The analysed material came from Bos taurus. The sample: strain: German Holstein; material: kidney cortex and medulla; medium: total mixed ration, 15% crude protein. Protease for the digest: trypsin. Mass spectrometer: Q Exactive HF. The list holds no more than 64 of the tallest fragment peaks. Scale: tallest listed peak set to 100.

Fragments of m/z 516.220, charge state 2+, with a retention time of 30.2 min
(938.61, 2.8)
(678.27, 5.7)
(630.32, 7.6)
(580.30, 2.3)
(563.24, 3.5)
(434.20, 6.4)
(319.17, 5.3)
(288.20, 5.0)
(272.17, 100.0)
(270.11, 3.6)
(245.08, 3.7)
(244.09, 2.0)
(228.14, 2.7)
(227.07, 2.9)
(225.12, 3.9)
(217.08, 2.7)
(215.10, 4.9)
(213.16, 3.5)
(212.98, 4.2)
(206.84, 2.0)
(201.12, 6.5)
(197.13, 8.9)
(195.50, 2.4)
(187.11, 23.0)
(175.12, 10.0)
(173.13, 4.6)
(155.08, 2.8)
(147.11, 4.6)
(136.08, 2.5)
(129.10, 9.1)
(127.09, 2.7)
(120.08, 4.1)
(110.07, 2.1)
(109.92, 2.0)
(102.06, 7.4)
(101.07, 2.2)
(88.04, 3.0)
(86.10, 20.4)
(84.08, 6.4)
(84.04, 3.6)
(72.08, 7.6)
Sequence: [Gln->pyro-Glu]-QLEDEDGSR - very strong
Theoretical neutral mass: 1030.4203 Da
Matched intensity: 26%
Peak annotations: 175.12 -> y1, 319.17 -> y3, 434.20 -> y4, 563.24 -> y5, 678.27 -> y6, 225.12 -> b2, 84.04 -> a1, 197.13 -> a2, 86.10 -> imm. L/I, 88.04 -> imm. D, 101.07 -> imm. Q, 102.06 -> imm. E